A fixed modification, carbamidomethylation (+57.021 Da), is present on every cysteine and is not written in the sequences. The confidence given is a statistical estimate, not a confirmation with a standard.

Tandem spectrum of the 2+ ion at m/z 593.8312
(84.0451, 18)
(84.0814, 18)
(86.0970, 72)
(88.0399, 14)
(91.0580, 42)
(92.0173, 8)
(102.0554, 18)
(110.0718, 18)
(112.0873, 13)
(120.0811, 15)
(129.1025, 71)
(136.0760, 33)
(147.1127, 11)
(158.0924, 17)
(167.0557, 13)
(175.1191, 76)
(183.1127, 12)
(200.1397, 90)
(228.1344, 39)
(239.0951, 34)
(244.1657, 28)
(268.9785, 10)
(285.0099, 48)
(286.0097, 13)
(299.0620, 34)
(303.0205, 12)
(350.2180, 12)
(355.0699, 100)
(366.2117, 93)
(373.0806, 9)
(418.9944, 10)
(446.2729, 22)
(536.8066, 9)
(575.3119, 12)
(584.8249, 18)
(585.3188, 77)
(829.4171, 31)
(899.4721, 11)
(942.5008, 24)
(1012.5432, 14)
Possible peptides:
* NLIDRETGLR 99%
Modified residues: none
Chemical formula: C49H87N17O17
Theoretical neutral mass: 1185.6466 Da
Explained intensity: 54%
Residues the ladder does not order: I3-D4, T7-L9
Fragment matches: 175.1191: y1+, 446.2729: y4+, 575.3119: y5+, 366.2117: y6++, 536.8066: y9++, 228.1344: b2+, 1012.5432: b9+, 158.0924: y1-NH3+, 829.4171: y7-NH3+, 942.5008: y8-NH3+, 200.1397: a2+, 584.8249: precursor-H2O++, 585.3188: precursor-NH3++, 84.0451: imm(E-H2O), 86.0970: imm(L/I), 88.0399: imm(D), 102.0554: imm(E), 112.0873: imm(R-NH3)

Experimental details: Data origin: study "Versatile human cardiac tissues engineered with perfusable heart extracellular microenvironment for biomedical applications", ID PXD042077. The origin of the sample is Sus scrofa domesticus. Decellularized porcine heart extracellular matrix (HEM) hydrogel, used as a scaffold for engineered human cardiac tissues, was profiled by bottom-up proteomics. The design tests reproducibility across production batches from one donor (A#1–A#3) and across different donor hearts (A, B, C). Sample details: material: decellularized heart extracellular matrix hydrogel. The digesting enzyme was trypsin. The peptide ions were fragmented by HCD; the mass spectrometer was Q Exactive HF.